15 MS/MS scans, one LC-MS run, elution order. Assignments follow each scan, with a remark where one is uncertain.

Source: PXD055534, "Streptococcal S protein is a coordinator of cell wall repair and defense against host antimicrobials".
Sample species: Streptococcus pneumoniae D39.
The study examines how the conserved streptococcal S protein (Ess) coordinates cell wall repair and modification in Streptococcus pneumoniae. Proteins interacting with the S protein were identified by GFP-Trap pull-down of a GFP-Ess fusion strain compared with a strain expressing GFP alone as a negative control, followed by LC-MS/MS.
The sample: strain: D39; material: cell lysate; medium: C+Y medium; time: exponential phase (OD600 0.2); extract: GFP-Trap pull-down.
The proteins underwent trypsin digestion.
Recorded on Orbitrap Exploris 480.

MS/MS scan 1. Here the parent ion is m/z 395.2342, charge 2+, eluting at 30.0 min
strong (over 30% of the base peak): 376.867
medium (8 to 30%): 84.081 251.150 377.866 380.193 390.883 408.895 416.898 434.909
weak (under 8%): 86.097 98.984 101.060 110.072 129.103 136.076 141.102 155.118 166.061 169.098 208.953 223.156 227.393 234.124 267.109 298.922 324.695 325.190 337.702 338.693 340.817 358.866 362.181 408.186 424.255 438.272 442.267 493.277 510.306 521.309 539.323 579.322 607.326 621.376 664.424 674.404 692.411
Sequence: unidentified

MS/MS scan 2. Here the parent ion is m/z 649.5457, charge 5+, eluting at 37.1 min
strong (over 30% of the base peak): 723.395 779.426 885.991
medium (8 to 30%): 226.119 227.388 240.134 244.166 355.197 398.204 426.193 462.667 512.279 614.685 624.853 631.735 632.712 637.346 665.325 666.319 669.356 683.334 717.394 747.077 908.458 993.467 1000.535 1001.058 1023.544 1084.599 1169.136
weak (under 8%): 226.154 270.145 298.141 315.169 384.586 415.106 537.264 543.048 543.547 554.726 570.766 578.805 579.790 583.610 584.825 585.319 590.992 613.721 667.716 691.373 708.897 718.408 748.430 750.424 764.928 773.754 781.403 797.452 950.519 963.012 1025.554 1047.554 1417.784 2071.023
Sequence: EKPAEQPQPAPATQPEKPAPKPEKPAEQPK (90%)
Mods: none | Elemental formula: C144H231N39O46
Peak assignments: 244.166 is y2, 669.356 is y6, 797.452 is y7, 1023.544 is y9, 512.279 is y9++, 624.853 is y11++, 708.897 is y13++, 885.991 is y16++, 590.992 is y16+++, 1000.535 is y18++, 1084.599 is y20++, 723.395 is y20+++, 747.077 is y21+++, 779.426 is y22+++, 355.197 is b3, 683.334 is b6, 908.458 is b8, 226.154 is y2-H2O, 240.134 is b2-H2O, 537.264 is b5-H2O, 665.325 is b6-H2O, 666.319 is b6-NH3, 226.119 is internal QP, 270.145 is internal PAT, 298.141 is internal PAE, 398.204 is internal PATQ

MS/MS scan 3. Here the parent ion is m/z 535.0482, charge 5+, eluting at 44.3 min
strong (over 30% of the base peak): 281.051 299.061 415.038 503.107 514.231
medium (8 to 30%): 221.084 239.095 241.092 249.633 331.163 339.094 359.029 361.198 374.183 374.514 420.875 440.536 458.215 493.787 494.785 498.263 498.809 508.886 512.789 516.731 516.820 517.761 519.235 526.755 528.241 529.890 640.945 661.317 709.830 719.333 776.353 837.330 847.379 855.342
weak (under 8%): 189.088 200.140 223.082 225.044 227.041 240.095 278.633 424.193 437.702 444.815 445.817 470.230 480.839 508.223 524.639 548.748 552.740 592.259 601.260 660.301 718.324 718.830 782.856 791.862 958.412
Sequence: QVHAHSTGNPHSTVQNEADYHWR (90%)
Mods: none | Elemental formula: C114H163N39O37
Peak assignments: 361.198 is y2, 498.263 is y3, 249.633 is y3++, 661.317 is y4, 331.163 is y4++, 776.353 is y5, 847.379 is y6, 424.193 is y6++, 709.830 is y11++, 958.412 is y7-H2O, 601.260 is y9-NH3++, 278.633 is b5-NH3++, 458.215 is b9-NH3++, 718.830 is b14-NH3++, 782.856 is b15-NH3++, 200.140 is a2, 719.333 is b14-NH3++ M+1

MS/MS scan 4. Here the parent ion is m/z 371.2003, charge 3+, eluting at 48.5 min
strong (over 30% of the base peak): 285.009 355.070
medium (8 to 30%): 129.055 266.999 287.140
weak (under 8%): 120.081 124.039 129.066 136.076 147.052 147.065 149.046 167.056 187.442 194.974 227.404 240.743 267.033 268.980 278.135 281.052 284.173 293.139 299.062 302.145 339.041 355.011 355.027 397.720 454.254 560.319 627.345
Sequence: not identified

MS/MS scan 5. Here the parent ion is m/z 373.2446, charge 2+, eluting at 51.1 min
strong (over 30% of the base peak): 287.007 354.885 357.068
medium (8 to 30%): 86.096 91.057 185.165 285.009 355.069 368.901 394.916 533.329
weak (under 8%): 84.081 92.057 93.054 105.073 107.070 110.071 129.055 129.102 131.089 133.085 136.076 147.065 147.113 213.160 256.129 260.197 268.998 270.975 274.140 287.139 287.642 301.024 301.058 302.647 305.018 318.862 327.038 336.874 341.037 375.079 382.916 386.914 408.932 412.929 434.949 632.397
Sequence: LVTTALK (35%) / IVSISVK (5%)
Peak assignments (best match): 147.113 is y1, 260.197 is y2, 533.329 is y5, 632.397 is y6, 213.160 is b2, 129.102 is y1-H2O, 185.165 is a2, 84.081 is immonium K-NH3, 86.096 is immonium L/I

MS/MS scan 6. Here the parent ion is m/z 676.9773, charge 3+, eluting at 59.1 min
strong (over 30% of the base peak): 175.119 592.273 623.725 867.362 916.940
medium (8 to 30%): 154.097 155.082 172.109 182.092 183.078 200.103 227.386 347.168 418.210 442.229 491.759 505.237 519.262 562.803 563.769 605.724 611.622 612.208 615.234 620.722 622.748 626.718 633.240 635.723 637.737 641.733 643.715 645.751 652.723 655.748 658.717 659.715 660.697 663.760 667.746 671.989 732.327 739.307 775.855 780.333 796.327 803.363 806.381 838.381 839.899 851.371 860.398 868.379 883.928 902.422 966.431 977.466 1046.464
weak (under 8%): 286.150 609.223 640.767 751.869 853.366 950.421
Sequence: not identified

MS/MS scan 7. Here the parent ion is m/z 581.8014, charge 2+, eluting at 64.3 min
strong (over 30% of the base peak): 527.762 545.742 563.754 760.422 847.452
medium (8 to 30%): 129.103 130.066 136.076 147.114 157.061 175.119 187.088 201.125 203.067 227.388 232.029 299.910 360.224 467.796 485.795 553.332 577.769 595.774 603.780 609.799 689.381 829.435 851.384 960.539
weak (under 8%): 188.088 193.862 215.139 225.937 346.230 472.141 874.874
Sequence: SDLSASELAAAK (98%)
Mods: none | Elemental formula: C48H83N13O20
Peak assignments: 147.114 is y1, 360.224 is y4, 689.381 is y7, 760.422 is y8, 847.452 is y9, 960.539 is y10, 203.067 is b2, 129.103 is y1-H2O, 201.125 is y2-NH3, 829.435 is y9-H2O

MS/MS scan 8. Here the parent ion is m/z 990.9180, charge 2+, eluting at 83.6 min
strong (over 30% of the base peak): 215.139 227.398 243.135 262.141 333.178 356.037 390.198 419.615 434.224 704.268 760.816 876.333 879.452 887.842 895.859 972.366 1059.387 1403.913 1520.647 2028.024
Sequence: none found

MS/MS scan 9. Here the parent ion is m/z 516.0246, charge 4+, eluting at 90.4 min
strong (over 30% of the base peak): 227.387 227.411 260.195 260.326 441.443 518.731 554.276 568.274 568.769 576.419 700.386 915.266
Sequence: DLYQQHHNVILPDEVLK (90%)
Mods: none | Elemental formula: C93H145N25O28
Peak assignments: 260.195 is y2, 700.386 is y6, 518.731 is b8++, 568.274 is b9++

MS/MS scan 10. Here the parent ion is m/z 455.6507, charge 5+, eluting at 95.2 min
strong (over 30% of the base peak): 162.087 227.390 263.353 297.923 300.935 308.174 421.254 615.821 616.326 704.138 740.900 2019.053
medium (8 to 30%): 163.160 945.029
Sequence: AHVILPYHIELDRLQEEAK (60%)
Peak assignments: 615.821 is y10++, 740.900 is y12++, 308.174 is b3, 421.254 is b4, 616.326 is y10++ M+1

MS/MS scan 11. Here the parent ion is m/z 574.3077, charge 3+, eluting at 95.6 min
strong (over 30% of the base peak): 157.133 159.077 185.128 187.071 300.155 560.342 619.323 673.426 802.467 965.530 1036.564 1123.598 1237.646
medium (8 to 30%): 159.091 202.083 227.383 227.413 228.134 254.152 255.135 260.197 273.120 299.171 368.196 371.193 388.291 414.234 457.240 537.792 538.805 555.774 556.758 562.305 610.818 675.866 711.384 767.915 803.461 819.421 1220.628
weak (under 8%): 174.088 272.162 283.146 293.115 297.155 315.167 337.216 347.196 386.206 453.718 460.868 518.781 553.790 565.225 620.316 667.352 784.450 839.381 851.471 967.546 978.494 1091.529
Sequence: DALAINSAYELGDKIK (99%)
Mods: none | Elemental formula: C76H125N19O26
Peak assignments: 260.197 is y2, 388.291 is y3, 560.342 is y5, 673.426 is y6, 337.216 is y6++, 802.467 is y7, 965.530 is y8, 1036.564 is y9, 518.781 is y9++, 1123.598 is y10, 562.305 is y10++, 1237.646 is y11, 619.323 is y11++, 675.866 is y12++, 711.384 is y13++, 187.071 is b2, 300.155 is b3, 371.193 is b4, 784.450 is y7-H2O, 553.790 is y10-NH3++, 1220.628 is y11-NH3, 610.818 is y11-NH3++, 159.077 is a2, 272.162 is a3, 157.133 is internal AL-CO, 174.088 is internal NS-CO, 185.128 is internal AL, 202.083 is internal NS, 228.134 is internal IN, 273.120 is internal NSA, 293.115 is internal YE, 297.155 is internal INS-H2O, 299.171 is internal AIN, 315.167 is internal INS, 386.206 is internal AINS, 414.234 is internal LGDK

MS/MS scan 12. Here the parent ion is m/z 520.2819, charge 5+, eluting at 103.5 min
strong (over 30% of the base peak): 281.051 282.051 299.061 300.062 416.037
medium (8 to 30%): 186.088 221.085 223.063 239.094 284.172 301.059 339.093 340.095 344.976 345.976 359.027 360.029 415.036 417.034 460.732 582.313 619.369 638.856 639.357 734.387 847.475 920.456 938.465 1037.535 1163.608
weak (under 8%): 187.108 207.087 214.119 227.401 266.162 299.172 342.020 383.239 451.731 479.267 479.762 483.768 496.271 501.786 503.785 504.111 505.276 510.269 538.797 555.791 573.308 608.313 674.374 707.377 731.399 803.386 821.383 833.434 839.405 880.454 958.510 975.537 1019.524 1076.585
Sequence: VSGGLHGVGSSVVNALSTQLDVHVHK (99%)
Mods: none | Elemental formula: C112H185N35O36
Peak assignments: 284.172 is y2, 383.239 is y3, 619.369 is y5, 734.387 is y6, 847.475 is y7, 975.537 is y8, 1076.585 is y9, 538.797 is y9++, 1163.608 is y10, 582.313 is y10++, 638.856 is y11++, 674.374 is y12++, 731.399 is y13++, 833.434 is y25+++, 187.108 is b2, 608.313 is b7, 707.377 is b8, 938.465 is b11, 1037.535 is b12, 266.162 is y2-H2O, 958.510 is y8-NH3, 479.267 is y8-H2O++, 479.762 is y8-NH3++, 573.308 is y10-H2O++, 920.456 is b11-H2O, 460.732 is b11-H2O++, 1019.524 is b12-H2O, 510.269 is b12-H2O++, 214.119 is internal GVG, 299.172 is internal NAL, 639.357 is y11++ M+1

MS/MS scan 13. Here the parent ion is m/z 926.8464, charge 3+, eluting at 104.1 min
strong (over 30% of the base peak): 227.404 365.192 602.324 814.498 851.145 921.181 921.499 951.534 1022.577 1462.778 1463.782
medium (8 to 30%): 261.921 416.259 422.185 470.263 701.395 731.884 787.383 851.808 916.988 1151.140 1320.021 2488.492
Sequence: QVHINIIEIKQPDLDAHLVGEGIAR (90%)
Mods: none | Elemental formula: C123H204N36O37
Peak assignments: 416.259 is y4, 602.324 is y6, 701.395 is y7, 951.534 is y9, 1022.577 is y10, 1462.778 is y14, 731.884 is y14++, 1151.140 is y21++, 365.192 is b3, 921.181 is precursor-NH3+++, 470.263 is internal NIIE, 1463.782 is y14 M+1

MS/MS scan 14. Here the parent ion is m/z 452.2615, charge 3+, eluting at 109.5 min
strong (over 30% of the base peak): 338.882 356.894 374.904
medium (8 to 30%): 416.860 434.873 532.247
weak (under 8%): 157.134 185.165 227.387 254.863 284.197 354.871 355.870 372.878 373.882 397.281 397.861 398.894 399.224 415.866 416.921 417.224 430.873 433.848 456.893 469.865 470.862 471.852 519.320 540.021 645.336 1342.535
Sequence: unassigned

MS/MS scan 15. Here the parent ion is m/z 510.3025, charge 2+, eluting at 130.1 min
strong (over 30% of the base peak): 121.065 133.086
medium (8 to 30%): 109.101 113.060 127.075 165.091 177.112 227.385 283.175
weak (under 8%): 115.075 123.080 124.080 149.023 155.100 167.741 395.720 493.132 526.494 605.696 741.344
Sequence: unknown